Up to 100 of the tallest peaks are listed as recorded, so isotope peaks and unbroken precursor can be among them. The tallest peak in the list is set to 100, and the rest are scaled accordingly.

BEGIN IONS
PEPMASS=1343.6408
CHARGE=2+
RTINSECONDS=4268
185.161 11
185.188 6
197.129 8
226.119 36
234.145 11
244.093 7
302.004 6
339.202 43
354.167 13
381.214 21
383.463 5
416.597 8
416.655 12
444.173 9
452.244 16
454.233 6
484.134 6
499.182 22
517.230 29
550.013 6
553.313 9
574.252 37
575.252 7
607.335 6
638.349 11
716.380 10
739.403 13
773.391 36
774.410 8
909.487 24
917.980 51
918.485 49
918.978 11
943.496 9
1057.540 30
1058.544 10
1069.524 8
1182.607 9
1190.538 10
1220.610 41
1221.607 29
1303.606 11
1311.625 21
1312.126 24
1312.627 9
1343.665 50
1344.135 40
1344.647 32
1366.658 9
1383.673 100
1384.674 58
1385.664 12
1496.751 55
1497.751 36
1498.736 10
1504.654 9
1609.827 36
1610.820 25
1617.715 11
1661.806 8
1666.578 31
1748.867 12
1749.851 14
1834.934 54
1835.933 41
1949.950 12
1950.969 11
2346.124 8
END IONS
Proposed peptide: [-17.0265]-QIEYGYDPQLIYYNGIGYSYRK (prob. 99%)
Monoisotopic mass: 2685.2751 Da
Intensity explained: 65%
Backbone bonds with an ion: 14 of 21
From protein: Larval serum protein 1 gamma chain (Lsp1gamma, P11997)
Protein's organism: Drosophila melanogaster
Order not fixed by the main ion series: Q1-E3, P8-Q9, G15-I16, S19-K22
Fragment ions: y_11 1383.67; y_11 isotope 1384.67; y_12 1496.75; y_15 1834.93; y_15++ 917.98; y_15++ isotope 918.49; internal PQL 339.20; y_15 isotope 1835.93; y_10 1220.61; b_5 574.25; y_12 isotope 1497.75; y_13 1609.83; y_6 773.39; internal PQ 226.12; y_9 1057.54; b_4 517.23; y_10 isotope 1221.61; y_13 isotope 1610.82; internal YGYD 499.18; b_3 354.17; y_16 1949.95; y_16 isotope 1950.97; b_11 1303.61; y_9 isotope 1058.54; y_5 716.38; b_10 1190.54; y_11-NH3 1366.66; y_4 553.31; y_8 943.50; a_2 197.13; b_5 isotope 575.25; internal DPQL 454.23

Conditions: Species: Drosophila melanogaster. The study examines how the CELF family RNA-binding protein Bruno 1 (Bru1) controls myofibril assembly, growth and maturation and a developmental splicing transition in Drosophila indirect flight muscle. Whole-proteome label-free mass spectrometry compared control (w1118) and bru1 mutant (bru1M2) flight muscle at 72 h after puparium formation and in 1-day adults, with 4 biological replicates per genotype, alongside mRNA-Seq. Sample conditions: material: flight muscle. For digestion, trypsin was used. These are HCD spectra acquired on Q Exactive HF.